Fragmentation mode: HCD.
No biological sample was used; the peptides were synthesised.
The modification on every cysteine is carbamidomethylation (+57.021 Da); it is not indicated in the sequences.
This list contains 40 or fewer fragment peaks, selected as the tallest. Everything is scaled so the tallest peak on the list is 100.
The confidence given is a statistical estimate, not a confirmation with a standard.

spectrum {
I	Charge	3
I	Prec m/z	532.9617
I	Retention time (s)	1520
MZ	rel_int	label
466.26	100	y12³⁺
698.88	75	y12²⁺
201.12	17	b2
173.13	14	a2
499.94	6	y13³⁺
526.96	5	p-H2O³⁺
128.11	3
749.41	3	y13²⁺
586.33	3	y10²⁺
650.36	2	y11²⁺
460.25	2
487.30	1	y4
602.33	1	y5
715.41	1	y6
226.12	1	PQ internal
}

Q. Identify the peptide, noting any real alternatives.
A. {"VTPQEQAKLDAQLR": "almost certain, 99%"}